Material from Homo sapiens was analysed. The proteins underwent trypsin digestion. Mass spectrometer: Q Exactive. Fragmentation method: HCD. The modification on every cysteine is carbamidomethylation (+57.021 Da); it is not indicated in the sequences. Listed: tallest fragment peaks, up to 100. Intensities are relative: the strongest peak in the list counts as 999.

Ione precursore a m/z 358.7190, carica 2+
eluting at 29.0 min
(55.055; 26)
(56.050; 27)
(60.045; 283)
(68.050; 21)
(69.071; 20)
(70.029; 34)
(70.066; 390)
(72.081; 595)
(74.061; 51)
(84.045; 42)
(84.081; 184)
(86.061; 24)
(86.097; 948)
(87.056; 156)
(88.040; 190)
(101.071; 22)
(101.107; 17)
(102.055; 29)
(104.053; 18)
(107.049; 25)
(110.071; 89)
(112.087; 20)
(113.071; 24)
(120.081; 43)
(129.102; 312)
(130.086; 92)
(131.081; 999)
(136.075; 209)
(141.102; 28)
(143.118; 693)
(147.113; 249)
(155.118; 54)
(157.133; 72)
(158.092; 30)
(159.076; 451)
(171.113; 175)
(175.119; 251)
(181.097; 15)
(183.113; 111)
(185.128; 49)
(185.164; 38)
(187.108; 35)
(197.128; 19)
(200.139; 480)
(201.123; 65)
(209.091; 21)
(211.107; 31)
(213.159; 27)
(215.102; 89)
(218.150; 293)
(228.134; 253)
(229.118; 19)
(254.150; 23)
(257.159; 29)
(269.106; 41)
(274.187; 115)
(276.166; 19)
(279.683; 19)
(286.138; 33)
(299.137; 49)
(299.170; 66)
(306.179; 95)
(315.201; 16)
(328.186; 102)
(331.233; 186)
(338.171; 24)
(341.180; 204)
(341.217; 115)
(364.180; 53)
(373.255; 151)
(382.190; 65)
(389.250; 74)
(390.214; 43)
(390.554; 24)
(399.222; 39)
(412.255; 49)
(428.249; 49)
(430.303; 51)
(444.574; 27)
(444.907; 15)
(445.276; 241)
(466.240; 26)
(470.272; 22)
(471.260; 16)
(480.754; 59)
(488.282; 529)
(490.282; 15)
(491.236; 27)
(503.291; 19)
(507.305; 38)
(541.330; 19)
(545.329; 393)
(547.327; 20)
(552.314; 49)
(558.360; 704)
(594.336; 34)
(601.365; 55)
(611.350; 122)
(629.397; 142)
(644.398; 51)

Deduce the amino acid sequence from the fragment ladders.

The precursor sits at m/z 358.7190 with charge 2+, so the neutral mass is 715.423 Da.

The y series is read from the C-terminus and starts from water plus a proton (19.018):
y1 147.113: +128.095 = K
y2 218.150: +71.037 = A
y3 331.233: +113.083 = L/I
y4 445.276: +114.043 = N
y5 558.360: +113.084 = L/I
y6 629.397: +71.037 = A
Delta mass, final y ion to intact peptide (MH+): 87.03 = S

So the match is SALNLAK, and its mass works out to 715.423 Da. Caveat: nothing in these steps tells L from I.

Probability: 0.99
Explained peaks:
a1: 60.045
immonium K-NH3: 84.081
immonium L/I: 86.097
immonium N: 87.056
immonium K: 101.107
y1-H2O: 129.102
y1-NH3: 130.086
a2: 131.081
y1: 147.113
b2: 159.076
y2-H2O: 200.139
y2-NH3: 201.123
y2: 218.150
b3-H2O: 254.150
y5++: 279.683
internal ALN: 299.170
y6++: 315.201
y3: 331.233
internal LNL: 341.217
internal ALNL: 412.255
y4-NH3: 428.249
y4: 445.276
y5-NH3: 541.330
b6-H2O: 552.314
y5: 558.360
y6: 629.397